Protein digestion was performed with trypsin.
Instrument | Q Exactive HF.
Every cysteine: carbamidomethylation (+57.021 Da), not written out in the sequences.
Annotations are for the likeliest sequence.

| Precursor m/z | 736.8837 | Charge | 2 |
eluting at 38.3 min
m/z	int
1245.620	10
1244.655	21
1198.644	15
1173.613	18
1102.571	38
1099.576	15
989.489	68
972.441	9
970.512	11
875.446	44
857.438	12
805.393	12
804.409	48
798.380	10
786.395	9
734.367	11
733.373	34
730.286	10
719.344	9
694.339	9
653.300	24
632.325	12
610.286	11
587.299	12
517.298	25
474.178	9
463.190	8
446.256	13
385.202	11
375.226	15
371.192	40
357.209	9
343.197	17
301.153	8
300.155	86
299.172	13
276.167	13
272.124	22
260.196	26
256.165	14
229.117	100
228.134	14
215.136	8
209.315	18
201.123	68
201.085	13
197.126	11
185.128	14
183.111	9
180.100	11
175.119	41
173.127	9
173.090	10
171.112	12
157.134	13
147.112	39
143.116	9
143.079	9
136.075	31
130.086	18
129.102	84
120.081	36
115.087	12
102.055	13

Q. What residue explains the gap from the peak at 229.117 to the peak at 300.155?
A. Gap: 71.038 | Match: alanine (A) | Residue mass: 71.037

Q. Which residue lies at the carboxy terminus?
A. Lysine, i.e. K.

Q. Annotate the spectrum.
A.
147.112: y1
260.196: y2
375.226: y3
446.256: y4
517.298: y5
632.325: y6
733.373: y7
804.409: y8
875.446: y9
989.489: y10
1102.571: y11
1173.613: y12
1244.655: y13
229.117: b2
300.155: b3
371.192: b4
129.102: y1-H2O
130.086: y1-NH3
357.209: y3-H2O
786.395: y8-H2O
857.438: y9-H2O
201.123: a2
343.197: a4
157.134: int(AL-CO)
173.090: int(AT)
185.128: int(AL)
201.085: int(EA)
228.134: int(LN)
256.165: int(AAL)
272.124: int(EAA)
299.172: int(ALN)
102.055: imm E

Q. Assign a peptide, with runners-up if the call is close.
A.
- VEAALNAATN[Deamidated]AADLK | 0.99